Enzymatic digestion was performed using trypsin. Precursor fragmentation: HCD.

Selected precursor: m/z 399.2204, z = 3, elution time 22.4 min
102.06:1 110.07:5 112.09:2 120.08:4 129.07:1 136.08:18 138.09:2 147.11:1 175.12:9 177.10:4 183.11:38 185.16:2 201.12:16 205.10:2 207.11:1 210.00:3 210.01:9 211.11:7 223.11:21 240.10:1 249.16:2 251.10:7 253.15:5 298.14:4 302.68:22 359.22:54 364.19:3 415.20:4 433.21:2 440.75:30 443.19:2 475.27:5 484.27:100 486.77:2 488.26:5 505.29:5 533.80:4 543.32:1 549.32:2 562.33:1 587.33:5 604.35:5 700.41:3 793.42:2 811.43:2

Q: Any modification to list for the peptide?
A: None to report.

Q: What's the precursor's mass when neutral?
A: Taking the proton mass 1.00728 off the m/z and then multiplying by 3 gives 1194.639 Da.

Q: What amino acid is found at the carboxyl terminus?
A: That is arginine (R).

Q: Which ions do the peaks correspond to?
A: [(484.27, "y8(2+)"), (359.22, "y6(2+)"), (440.75, "y7(2+)"), (302.68, "y5(2+)"), (223.11, "int. SY-CO"), (136.08, "immonium Y"), (201.12, "a2"), (175.12, "y1"), (211.11, "b2-H2O"), (251.10, "int. SY"), (505.29, "y4"), (488.26, "y4-NH3"), (587.33, "y5-NH3"), (604.35, "y5"), (253.15, "y4(2+)"), (475.27, "y8-H2O(2+)"), (298.14, "b3-H2O"), (533.80, "y9(2+)"), (700.41, "y6-NH3"), (364.19, "int. SYI"), (112.09, "immonium R-NH3"), (102.06, "a1")]

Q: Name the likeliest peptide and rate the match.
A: EVSYIVSSRR (prob. 99%)